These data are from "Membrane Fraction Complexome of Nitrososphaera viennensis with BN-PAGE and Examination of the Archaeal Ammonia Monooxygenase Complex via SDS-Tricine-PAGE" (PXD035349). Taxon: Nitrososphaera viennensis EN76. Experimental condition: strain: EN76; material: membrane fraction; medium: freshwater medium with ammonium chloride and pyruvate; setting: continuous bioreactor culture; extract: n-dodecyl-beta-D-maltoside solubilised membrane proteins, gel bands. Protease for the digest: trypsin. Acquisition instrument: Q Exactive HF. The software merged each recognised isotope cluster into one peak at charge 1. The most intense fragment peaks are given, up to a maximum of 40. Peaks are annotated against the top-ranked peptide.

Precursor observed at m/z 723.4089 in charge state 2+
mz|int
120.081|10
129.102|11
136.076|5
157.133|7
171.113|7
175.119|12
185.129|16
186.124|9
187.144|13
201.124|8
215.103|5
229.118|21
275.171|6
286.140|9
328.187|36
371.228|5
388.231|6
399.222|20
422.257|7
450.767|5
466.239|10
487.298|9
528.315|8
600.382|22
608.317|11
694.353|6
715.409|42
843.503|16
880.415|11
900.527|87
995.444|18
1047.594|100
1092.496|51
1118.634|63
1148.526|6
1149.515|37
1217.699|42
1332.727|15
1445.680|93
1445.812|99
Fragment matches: {"120.081": "imm(F)", "171.113": "internal VA", "175.119": "y1", "186.124": "internal GK", "201.124": "a2", "215.103": "internal DV", "229.118": "b2", "286.140": "internal DVA", "328.187": "b3", "371.228": "a4", "388.231": "y3", "399.222": "b4", "422.257": "y7^2", "450.767": "y8^2", "487.298": "y4", "600.382": "y5", "715.409": "y6", "843.503": "y7", "900.527": "y8", "1047.594": "y9", "1118.634": "y10", "1217.699": "y11", "1332.727": "y12", "1445.812": "prec"}
Possible sequences:
  LDVAFGKDIVNVR - 0.99
Mods: none; Explained intensity: 68%; Backbone bonds with an ion: 11 of 12; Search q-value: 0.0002; Neutral mass: 1444.803 Da; Order taken from the database: N11-V12